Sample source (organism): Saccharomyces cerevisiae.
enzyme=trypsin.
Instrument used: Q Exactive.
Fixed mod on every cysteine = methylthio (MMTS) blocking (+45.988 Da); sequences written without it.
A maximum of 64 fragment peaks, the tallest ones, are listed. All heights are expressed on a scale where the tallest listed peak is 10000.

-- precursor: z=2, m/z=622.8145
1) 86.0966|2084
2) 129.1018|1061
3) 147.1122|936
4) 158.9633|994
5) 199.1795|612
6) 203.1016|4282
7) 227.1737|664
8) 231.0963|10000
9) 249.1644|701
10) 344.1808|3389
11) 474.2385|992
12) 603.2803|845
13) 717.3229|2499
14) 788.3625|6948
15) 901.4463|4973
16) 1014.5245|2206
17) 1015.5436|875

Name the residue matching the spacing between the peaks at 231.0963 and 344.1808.
Spacing 113.0845 -> leucine or isoleucine (L/I), residue mass 113.0841.

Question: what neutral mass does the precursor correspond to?
Computed: 1243.614 Da. Method: (m/z − 1.00728) × 2.

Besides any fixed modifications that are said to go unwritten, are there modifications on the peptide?
No modification to report.

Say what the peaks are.
y4 = 474.24, y5 +E = 603.28, y6 +N = 717.32, y7 +A = 788.36, y8 +L = 901.45, y9 +I = 1014.52, b2 +TE = 231.10, b3 +I = 344.18, a2 = 203.10, internal IL-CO = 199.18, internal IL = 227.17, Imm-L/I = 86.10

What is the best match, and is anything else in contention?
TEILANEQGNR - confident, 99%

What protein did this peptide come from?
Endoplasmic reticulum chaperone BiP (KAR2, P16474), residues 72 to 82.

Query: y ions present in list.
y4, y5, y6, y7, y8 and y9.

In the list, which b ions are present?
b2 and b3.

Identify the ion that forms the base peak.
m/z 231.0963 corresponds to b2, i.e. the first 2 residues (TE), charge 1+.